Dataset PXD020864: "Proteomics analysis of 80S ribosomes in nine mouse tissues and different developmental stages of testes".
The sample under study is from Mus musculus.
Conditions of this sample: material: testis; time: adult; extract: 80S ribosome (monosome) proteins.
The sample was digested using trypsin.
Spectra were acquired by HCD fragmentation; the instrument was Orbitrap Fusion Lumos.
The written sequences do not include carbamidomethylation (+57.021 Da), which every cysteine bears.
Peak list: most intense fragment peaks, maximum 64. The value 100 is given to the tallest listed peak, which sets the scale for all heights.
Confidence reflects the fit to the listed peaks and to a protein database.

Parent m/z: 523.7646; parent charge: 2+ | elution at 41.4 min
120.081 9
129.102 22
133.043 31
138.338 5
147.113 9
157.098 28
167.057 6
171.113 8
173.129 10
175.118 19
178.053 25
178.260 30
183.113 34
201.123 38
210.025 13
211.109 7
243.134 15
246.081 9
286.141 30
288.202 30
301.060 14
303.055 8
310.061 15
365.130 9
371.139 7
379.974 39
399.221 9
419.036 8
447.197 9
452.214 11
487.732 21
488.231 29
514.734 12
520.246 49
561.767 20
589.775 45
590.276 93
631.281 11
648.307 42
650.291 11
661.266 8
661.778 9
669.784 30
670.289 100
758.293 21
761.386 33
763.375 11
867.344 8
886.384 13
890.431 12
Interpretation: (+43.01)-LELQGSNSR
How sure: fairly confident, 90%
Modified residues: carbamylation on the N-terminus | Calculated mass: 1045.5152 Da | Precursor mass error: -0.6 ppm | Matched intensity: 23% | Bonds covered: 5 of 8 | Protein's organism: Mus musculus | Observed mass: 1045.515 Da | Order not fixed by the main ion series: G5-S8
Fragment matches: 520.246 = y5, 648.307 = y6, 761.386 = y7, 286.141 = b2, 157.098 = b1, 129.102 = a1, 175.118 = y1, 890.431 = y8, 631.281 = y6-NH3, 399.221 = b3